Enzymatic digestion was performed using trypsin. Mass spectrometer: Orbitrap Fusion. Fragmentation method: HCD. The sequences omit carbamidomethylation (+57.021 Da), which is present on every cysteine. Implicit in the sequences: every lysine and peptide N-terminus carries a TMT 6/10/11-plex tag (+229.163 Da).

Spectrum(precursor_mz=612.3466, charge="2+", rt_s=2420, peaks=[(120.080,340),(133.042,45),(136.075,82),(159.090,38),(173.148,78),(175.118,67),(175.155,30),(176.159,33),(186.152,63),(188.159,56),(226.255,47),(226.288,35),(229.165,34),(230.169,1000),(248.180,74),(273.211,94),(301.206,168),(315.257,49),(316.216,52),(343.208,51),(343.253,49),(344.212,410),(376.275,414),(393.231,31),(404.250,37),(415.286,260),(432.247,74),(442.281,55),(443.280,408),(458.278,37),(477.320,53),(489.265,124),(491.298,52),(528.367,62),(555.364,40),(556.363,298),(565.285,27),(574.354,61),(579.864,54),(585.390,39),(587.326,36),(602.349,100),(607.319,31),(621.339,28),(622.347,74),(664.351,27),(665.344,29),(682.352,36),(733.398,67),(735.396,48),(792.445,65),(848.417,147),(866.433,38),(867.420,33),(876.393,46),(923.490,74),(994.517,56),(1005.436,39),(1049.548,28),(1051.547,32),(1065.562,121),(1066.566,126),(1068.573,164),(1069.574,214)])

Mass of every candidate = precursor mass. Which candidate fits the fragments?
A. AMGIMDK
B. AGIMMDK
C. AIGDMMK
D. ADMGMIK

A, that is, AMGIMDK.

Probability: 0.99
Marked peaks: 230.169 = whole tag, 376.275 = y(1)+, 301.206 = b(1)+, 848.417 = b(6)+, 489.265 = b(3)+, 602.349 = b(4)+, 273.211 = a(1)+, 923.490 = y(6)+, 622.347 = y(3)+, 432.247 = b(2)+, 733.398 = b(5)+, 792.445 = y(5)+, 574.354 = a(4)+, 491.298 = y(2)+, 404.250 = a(2)+